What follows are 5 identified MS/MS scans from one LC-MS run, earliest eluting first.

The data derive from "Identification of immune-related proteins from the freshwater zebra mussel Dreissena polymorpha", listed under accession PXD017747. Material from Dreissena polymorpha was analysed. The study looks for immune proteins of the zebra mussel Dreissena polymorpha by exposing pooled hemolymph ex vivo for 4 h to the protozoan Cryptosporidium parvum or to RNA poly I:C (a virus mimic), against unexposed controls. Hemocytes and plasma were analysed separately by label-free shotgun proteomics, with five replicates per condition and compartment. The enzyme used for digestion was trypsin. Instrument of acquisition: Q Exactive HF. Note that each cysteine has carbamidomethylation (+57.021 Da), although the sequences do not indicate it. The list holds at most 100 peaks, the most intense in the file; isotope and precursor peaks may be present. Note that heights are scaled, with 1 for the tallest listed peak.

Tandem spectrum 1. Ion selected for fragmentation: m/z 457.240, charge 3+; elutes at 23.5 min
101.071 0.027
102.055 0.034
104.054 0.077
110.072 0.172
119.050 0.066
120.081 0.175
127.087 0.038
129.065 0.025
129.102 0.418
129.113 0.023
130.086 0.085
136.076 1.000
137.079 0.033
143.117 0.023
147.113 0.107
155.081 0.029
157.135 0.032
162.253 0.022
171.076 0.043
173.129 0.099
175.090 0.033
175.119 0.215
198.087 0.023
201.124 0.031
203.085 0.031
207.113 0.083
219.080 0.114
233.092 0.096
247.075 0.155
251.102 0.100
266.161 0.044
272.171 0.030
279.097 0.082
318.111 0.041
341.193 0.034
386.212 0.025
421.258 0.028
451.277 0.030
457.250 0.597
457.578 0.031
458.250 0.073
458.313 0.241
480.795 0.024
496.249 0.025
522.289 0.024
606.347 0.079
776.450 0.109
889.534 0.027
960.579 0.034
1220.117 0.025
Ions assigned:
147.113,y1
341.193,y3
606.347,y5
776.450,y7
889.534,y8
960.579,y9
480.795,y9^2
279.097,b2
129.102,y1-18
130.086,y1-17
266.161,y2-18
451.277,y4-18
251.102,a2
175.090,internal MA-28
203.085,internal MA
219.080,internal DM-28
247.075,internal DM
318.111,internal DMA
421.258,internal IGLH
104.054,imm(M)
110.072,imm(H)
136.076,imm(Y)
137.079,imm(Y) M+1
Peptide call: YDMAIGLHKGHK
Confidence in the match: 99%

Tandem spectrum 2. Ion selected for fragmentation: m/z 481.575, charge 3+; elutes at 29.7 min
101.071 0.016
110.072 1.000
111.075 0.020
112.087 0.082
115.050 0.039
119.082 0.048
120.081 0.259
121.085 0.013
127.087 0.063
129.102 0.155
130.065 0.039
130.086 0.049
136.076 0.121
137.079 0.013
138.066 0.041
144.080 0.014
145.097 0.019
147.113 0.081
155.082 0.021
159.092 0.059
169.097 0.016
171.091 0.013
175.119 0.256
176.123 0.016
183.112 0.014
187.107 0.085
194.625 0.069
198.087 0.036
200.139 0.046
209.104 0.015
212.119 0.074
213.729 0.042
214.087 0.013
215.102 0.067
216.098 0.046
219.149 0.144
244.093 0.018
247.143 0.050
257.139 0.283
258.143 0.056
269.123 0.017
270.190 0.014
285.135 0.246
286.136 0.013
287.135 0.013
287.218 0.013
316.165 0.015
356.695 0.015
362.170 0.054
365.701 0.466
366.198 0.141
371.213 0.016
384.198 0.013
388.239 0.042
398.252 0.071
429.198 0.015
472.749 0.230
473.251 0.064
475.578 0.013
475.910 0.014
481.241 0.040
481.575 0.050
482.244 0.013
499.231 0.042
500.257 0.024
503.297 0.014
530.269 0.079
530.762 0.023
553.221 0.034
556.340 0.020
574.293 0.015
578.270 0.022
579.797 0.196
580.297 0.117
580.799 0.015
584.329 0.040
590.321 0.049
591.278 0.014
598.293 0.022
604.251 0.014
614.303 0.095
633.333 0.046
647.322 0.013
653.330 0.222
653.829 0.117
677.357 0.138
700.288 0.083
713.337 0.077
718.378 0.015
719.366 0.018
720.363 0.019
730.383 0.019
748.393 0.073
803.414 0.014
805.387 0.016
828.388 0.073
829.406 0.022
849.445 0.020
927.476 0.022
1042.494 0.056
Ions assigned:
175.119,y1
388.239,y3
194.625,y3^2
316.165,y5^2
730.383,y6
365.701,y6^2
472.749,y8^2
530.269,y9^2
579.797,y10^2
653.330,y11^2
285.135,b2
384.198,b3
499.231,b4
598.293,b5
713.337,b6
371.213,y3-17
500.257,y4-17
614.303,y5-17
356.695,y6-18^2
828.388,y7-17
927.476,y8-17
1042.494,y9-17
366.198,b3-18
257.139,a2
475.578,precursor-18^3
481.575,precursor^3
187.107,internal VD-28
215.102,internal VD
216.098,internal NE-28
219.149,internal FV-28
244.093,internal NE
247.143,internal FV
362.170,internal FVD
429.198,internal VDVD
110.072,imm(H)
112.087,imm(R-17)
120.081,imm(F)
111.075,imm(H) M+1
121.085,imm(F) M+1
176.123,y1 M+1
258.143,a2 M+1
286.136,b2 M+1
473.251,y8^2 M+1
475.910,precursor-18^3 M+1
580.297,y10^2 M+1
580.799,y10^2 M+2
653.829,y11^2 M+1
Peptide call: HFVDVDVNEGRR
Confidence in the match: 99%

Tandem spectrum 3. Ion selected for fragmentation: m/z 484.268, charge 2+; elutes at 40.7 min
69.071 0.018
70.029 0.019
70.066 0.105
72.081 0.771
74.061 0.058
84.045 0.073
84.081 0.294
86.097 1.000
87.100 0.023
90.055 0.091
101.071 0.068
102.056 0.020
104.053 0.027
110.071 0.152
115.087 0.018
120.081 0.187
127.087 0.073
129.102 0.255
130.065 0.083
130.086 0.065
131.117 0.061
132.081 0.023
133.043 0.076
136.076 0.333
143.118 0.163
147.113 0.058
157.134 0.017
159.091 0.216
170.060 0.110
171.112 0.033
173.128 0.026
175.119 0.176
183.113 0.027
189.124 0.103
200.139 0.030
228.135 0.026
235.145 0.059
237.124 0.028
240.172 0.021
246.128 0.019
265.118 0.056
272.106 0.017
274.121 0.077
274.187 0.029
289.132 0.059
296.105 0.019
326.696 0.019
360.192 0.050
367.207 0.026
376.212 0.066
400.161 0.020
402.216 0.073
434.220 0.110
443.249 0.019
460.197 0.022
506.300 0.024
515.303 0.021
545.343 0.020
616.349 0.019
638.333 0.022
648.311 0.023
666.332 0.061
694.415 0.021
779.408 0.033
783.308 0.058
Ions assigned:
90.055,y1
189.124,y2
694.415,y6
274.121,b2
402.216,b3
515.303,b4
616.349,b5
779.408,b6
171.112,y2-18
246.128,a2
237.124,internal TY-28
265.118,internal TY
289.132,internal CK
506.300,internal KITY
72.081,imm(V)
74.061,imm(T)
84.081,imm(K-17)
86.097,imm(L/I)
133.043,imm(C(cam))
136.076,imm(Y)
87.100,imm(L/I) M+1
Peptide call: ICKITYVA
Confidence in the match: 99%

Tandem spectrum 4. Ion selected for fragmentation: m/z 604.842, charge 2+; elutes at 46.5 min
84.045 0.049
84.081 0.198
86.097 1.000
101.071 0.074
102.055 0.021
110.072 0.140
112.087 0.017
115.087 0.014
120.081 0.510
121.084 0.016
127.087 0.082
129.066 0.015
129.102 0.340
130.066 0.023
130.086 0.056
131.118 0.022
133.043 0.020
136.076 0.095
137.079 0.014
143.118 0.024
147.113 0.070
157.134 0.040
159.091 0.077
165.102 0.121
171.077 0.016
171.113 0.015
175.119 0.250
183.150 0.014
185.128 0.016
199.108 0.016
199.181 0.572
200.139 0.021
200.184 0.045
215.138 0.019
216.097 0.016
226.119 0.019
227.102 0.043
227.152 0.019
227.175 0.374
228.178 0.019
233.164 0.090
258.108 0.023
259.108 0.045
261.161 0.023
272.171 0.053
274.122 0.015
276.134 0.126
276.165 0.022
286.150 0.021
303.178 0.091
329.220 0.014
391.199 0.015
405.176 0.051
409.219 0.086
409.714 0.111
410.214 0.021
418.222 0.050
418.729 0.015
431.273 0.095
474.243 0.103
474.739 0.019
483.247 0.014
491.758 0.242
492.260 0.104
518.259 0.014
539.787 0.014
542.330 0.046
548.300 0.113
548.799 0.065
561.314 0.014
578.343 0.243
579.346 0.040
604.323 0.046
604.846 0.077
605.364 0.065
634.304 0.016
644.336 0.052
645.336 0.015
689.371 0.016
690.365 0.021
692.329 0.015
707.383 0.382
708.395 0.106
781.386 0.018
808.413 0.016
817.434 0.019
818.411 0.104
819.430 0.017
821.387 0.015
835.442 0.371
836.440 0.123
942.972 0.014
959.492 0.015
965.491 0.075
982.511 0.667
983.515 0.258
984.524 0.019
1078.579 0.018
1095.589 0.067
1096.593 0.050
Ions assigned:
175.119,y1
303.178,y2
431.273,y3
578.343,y4
707.383,y5
835.442,y6
418.222,y6^2
982.511,y7
491.758,y7^2
1095.589,y8
548.300,y8^2
227.175,b2
286.150,y2-17
561.314,y4-17
689.371,y5-18
817.434,y6-18
818.411,y6-17
409.219,y6-18^2
409.714,y6-17^2
965.491,y7-17
483.247,y7-17^2
539.787,y8-17^2
199.181,a2
604.846,precursor^2
233.164,internal LF-28
258.108,internal QE
261.161,internal LF
276.134,internal FQ
405.176,internal FQE
518.259,internal LFQE
84.045,imm(E-18)
84.081,imm(K-17)
86.097,imm(L/I)
101.071,imm(Q)
102.055,imm(E)
112.087,imm(R-17)
120.081,imm(F)
121.084,imm(F) M+1
200.184,a2 M+1
228.178,b2 M+1
410.214,y6-17^2 M+1
492.260,y7^2 M+1
548.799,y8^2 M+1
579.346,y4 M+1
836.440,y6 M+1
983.515,y7 M+1
984.524,y7 M+2
1096.593,y8 M+1
Peptide call: ILFQEFKQR
Confidence in the match: 99%

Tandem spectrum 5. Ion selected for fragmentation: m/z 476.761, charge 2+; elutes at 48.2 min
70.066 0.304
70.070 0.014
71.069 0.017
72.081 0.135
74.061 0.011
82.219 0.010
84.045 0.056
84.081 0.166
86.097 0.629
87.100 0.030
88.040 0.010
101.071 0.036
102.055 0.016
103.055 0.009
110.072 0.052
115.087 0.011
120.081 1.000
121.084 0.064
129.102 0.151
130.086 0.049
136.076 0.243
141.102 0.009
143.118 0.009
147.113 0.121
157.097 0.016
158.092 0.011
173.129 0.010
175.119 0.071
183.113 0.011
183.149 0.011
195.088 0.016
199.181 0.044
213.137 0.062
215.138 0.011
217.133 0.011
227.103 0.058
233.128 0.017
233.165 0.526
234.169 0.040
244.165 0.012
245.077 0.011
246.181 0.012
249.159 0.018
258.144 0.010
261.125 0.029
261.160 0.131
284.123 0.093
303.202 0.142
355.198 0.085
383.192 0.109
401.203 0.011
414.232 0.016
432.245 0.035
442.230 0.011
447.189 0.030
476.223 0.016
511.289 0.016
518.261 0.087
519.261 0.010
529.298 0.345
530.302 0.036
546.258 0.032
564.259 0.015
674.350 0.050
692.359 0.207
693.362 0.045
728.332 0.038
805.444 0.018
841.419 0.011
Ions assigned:
147.113,y1
246.181,y2
303.202,y3
432.245,y4
529.298,y5
692.359,y6
805.444,y7
261.160,b2
129.102,y1-18
130.086,y1-17
414.232,y4-18
511.289,y5-18
674.350,y6-18
233.165,a2
157.097,internal GV
227.103,internal PE
233.128,internal YP-28
261.125,internal YP
284.123,internal PEG
383.192,internal PEGV
447.189,internal YPEG
70.066,imm(P)
72.081,imm(V)
84.045,imm(E-18)
84.081,imm(K-17)
86.097,imm(L/I)
102.055,imm(E)
120.081,imm(F)
136.076,imm(Y)
71.069,imm(P) M+1
87.100,imm(L/I) M+1
121.084,imm(F) M+1
234.169,a2 M+1
530.302,y5 M+1
693.362,y6 M+1
Peptide call: FLYPEGVK
Confidence in the match: 99%